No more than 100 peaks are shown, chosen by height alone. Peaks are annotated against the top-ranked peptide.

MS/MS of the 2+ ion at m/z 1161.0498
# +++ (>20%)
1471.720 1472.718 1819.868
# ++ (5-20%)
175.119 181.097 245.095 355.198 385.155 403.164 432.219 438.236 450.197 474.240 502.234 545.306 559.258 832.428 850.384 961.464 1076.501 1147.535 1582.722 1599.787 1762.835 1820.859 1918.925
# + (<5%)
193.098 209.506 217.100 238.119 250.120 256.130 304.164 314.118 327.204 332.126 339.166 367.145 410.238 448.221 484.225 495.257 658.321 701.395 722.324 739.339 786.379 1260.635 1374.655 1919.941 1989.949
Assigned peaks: y1+ = 175.119, y2+ = 304.164, y3+ = 432.219, y4+ = 545.306, y6+ = 701.395, y7+ = 832.428, y8+ = 961.464, y9+ = 1076.501, y10+ = 1147.535, y11+ = 1260.635, y12+ = 1374.655, y13+ = 1471.720, y14+ = 1599.787, y15+ = 1762.835, y16+ = 1819.868, y17+ = 1918.925, y18+ = 1989.949, b2+ = 245.095, b3+ = 332.126, b4+ = 403.164, b5+ = 502.234, b6+ = 559.258, b7+ = 722.324, b8+ = 850.384, y14-NH3+ = 1582.722, b2-CH4SO+ = 181.097, b3-H2O+ = 314.118, b4-CH4SO+ = 339.166, b4-H2O+ = 385.155, b5-CH4SO+ = 438.236, b5-H2O+ = 484.225, b6-CH4SO+ = 495.257, b7-CH4SO+ = 658.321, b8-CH4SO+ = 786.379, a2+ = 217.100, a5+ = 474.240, int. PSA-H2O = 238.119, int. PSA = 256.130, int. PSAV = 355.198, int. VGYQ = 448.221, y13+ iso1 = 1472.718, y16+ iso1 = 1820.859, y17+ iso1 = 1919.941
Best match: M[Oxidation]PSAVGYQPNLADEMGVLQER, probability 99%
Modified residues: oxidation on M1 | Formula: C98H157N27O34S2 | Calculated mass: 2320.0828 Da | Mass error: +1.0 ppm | Intensity explained: 95% | Backbone bonds with an ion: 18 of 20 | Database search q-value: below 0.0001

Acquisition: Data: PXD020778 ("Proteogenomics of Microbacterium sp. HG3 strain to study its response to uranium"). The sample is from Microbacterium sp. The sample: strain: HG3. enzyme=trypsin. Run on Q Exactive HF.